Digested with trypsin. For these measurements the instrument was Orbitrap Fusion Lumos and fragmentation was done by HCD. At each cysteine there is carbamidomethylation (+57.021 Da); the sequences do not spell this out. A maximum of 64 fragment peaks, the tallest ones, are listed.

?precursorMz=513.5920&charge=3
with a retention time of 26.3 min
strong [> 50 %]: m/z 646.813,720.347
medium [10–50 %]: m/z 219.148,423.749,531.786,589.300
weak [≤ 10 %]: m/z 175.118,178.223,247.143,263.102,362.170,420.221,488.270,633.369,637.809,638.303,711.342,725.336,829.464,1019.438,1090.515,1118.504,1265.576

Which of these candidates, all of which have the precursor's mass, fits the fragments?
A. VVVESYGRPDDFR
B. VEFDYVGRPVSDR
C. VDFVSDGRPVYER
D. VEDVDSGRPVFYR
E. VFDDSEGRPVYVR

E; VFDDSEGRPVYVR.

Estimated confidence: 99%
Interpreted peaks: y1 = 175.118; a2 = 219.148; b2 = 247.143; FD internal = 263.102; b3 = 362.170; y3-NH3 = 420.221; y7 2+ = 423.749; y8 2+ = 488.270; y9 2+ = 531.786; y10 2+ = 589.300; y5 = 633.369; y11-H2O 2+ = 637.809; y11-NH3 2+ = 638.303; y11 2+ = 646.813; y12-H2O 2+ = 711.342; y12 2+ = 720.347; y7-NH3 = 829.464; b11 = 1265.576